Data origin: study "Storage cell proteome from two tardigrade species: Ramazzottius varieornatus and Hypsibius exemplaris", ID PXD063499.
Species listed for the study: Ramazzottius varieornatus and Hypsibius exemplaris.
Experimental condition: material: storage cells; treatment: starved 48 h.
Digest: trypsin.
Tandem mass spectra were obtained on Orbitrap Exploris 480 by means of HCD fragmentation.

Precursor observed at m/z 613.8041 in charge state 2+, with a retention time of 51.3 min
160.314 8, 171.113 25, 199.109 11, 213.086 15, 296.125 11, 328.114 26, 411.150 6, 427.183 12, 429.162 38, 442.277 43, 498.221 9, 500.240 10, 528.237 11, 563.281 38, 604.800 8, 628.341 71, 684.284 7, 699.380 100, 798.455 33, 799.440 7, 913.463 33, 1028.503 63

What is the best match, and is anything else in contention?
TPDDVAGEPLGR
Confidence: firm, 99%
Runners-up: none

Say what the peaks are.
a2 at 171.113; b2 at 199.109; int PD at 213.086; b3-H2O at 296.125; int PDD at 328.114; b4-H2O at 411.150; int PDDV at 427.183; b4 at 429.162; y4 at 442.277; int PDDVA at 498.221; b5 at 528.237; y11^2+ at 563.281; precursor-H2O^2+ at 604.800; y6 at 628.341; y7 at 699.380; y8 at 798.455; y9 at 913.463; y10 at 1028.503